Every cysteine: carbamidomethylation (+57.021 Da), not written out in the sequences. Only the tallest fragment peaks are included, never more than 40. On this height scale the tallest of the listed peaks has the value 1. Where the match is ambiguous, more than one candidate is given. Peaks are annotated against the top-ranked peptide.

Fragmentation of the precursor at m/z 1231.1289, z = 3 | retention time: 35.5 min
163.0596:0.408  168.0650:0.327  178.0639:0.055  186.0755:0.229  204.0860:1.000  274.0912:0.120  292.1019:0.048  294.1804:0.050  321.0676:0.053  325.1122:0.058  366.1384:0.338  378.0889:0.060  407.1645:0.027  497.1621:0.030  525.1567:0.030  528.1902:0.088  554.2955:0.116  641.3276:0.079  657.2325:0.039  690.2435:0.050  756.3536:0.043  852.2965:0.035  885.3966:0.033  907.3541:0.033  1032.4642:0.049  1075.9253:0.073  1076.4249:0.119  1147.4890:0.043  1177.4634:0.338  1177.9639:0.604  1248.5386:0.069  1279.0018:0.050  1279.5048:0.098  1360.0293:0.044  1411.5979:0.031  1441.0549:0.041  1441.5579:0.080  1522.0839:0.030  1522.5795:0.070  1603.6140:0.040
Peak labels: 168.07 oxonium HexNAc-2H2O | 186.08 oxonium HexNAc-H2O | 204.09 oxonium HexNAc | 294.18 y2 | 321.07 b2 | 366.14 oxonium HexHexNAc | 378.09 b3 | 497.16 a4 | 525.16 b4 | 528.19 oxonium Hex2HexNAc | 554.30 y4 | 641.33 y5 | 756.35 y6 | 885.40 y7 | 1032.46 y8 | 1075.93 Y0++ | 1076.42 Y0++ isotope | 1147.49 y9 | 1177.46 Y1++ | 1177.96 Y1++ isotope | 1248.54 y10 | 1279.00 Y2++ | 1279.50 Y2++ isotope | 1360.03 Y3++ | 1411.60 y11 | 1441.05 Y4++ | 1441.56 Y4++ isotope | 1522.08 Y5++ | 1522.58 Y5++ isotope
Potential peptides:
* CCGFTNYTDFEDSPYFK with an N-glycan of about 1541 Da, composition not settled: 90%
Observed mass: 3690.365 Da

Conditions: The protease used was trypsin. Fragmentation was done with HCD.